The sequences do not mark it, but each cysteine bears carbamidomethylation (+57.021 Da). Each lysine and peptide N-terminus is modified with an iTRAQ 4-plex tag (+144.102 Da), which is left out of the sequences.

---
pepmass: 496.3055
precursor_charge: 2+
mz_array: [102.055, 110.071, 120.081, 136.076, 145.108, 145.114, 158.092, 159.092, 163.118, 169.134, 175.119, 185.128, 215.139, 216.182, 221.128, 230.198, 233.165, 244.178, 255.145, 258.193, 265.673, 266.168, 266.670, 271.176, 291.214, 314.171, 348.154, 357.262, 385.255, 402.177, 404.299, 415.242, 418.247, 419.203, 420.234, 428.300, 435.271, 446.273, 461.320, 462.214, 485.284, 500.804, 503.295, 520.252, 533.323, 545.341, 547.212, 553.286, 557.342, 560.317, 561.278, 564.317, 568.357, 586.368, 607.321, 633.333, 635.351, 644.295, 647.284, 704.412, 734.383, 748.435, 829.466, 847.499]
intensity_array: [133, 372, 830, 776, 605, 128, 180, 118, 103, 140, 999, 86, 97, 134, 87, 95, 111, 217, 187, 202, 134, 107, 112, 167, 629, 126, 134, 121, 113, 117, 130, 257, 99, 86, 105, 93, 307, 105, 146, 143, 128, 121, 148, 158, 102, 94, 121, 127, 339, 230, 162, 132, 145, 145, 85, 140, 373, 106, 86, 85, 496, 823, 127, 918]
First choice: VIAEFIR (0.99)
Modified residues: only the fixed ones; Share of listed intensity explained: 41%; Bond coverage: 6 of 6; Protein match: Copper-transporting ATPase 1 (Atp7a, Q64430); Position in protein: 532-538
Ion assignments: y_1 at 175.119 | y_3 at 435.271 | y_4 at 564.317 | y_5 at 635.351 | y_6 at 748.435 | b_1 at 244.178 | b_2 at 357.262 | b_3 at 428.300 | b_4 at 557.342 | b_5 at 704.412 | y_1-NH3 at 158.092 | y_2-NH3 at 271.176 | y_3-NH3 at 418.247 | a_1 at 216.182 | IAE internal at 314.171 | AEF internal at 348.154 | immonium E at 102.055 | immonium F at 120.081 | tag ion at 145.108

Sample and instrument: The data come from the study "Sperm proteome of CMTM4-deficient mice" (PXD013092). Sample origin: Mus musculus. Sample conditions: material: sperm; itraq mix: Cmtm4 knockout and wild type. The protease used was trypsin. MS instrument: Q Exactive.